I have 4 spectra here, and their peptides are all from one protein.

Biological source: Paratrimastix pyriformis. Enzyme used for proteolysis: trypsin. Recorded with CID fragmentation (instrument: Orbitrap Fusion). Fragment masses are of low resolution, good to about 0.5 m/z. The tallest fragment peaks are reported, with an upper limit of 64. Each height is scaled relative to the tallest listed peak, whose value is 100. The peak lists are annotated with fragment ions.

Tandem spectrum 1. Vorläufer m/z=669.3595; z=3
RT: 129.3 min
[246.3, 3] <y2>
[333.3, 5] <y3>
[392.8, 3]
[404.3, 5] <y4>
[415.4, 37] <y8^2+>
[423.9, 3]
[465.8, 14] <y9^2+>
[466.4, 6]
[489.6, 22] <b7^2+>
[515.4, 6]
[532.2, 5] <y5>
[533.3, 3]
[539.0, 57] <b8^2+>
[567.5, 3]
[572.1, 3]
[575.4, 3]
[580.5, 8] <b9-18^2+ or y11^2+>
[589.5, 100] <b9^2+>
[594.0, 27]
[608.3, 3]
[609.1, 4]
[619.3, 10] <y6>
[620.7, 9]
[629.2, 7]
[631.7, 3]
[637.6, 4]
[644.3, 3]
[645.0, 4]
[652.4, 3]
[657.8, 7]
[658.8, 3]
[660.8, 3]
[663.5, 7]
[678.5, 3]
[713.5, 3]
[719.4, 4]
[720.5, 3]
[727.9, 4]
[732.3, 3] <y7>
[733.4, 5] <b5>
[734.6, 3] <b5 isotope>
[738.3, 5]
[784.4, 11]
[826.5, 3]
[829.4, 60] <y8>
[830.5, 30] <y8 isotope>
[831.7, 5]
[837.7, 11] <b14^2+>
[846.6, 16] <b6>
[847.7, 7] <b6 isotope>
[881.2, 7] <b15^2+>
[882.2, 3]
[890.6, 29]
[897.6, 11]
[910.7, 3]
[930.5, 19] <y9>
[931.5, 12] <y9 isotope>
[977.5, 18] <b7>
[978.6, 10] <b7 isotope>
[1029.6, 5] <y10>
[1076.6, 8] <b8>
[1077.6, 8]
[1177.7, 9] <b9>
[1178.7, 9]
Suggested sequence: [+229.1629]-LGMDSLMVTPISQASAR (prob. 0.99)

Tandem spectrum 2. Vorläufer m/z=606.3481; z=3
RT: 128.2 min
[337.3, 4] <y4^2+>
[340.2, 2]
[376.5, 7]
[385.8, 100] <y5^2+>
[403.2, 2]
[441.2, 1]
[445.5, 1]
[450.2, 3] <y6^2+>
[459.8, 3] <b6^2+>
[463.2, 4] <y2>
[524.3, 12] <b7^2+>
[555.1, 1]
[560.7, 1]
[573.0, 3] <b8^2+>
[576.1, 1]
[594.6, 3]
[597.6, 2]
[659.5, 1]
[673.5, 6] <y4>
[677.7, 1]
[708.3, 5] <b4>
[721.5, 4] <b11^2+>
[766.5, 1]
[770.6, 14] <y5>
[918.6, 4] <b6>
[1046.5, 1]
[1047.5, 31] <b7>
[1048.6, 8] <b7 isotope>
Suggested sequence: [+229.1629]-MAEFPLEPPLSK[+229.1629] (prob. 0.99)

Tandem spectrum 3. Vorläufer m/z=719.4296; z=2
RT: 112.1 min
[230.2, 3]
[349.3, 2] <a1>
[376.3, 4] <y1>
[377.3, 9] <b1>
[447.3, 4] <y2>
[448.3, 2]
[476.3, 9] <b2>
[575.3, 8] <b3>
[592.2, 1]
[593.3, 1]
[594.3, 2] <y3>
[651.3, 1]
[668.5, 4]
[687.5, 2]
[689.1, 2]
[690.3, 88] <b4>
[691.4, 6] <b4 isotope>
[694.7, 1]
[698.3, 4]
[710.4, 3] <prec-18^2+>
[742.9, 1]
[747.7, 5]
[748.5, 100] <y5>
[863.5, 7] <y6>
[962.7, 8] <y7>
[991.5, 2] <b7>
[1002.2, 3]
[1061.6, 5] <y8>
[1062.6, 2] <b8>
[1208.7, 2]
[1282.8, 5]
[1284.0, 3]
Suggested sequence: [+229.1629]-FVVDPGFAK[+229.1629] (prob. 0.99)

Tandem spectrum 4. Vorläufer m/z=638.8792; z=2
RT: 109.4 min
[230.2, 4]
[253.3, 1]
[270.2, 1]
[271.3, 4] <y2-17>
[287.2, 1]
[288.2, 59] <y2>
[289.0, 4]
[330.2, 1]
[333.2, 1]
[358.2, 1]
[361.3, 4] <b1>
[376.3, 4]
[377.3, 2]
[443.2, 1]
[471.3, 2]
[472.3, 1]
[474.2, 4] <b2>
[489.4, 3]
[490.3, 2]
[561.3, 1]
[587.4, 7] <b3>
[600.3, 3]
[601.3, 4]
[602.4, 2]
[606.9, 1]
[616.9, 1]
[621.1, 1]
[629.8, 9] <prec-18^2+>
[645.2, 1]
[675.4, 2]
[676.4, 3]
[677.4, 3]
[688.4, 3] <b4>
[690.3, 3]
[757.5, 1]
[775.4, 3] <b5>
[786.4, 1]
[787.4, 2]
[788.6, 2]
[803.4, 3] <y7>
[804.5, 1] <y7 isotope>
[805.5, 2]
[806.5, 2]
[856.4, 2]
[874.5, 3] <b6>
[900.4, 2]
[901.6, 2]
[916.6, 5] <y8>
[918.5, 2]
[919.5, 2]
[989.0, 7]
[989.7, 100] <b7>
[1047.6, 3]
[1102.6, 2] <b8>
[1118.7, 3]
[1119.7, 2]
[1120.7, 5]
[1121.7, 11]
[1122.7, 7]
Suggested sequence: [+229.1629]-MLITSVDLR (prob. 0.99)

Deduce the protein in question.
RNA helicase (PAPYR_216, A0ABQ8UV61).

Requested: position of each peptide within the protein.
FVVDPGFAK (790-798), LGMDSLMVTPISQASAR (806-822), MAEFPLEPPLSK (917-928), MLITSVDLR (929-937).

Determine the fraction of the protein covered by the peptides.
Covered residues: 47/1149 (4%).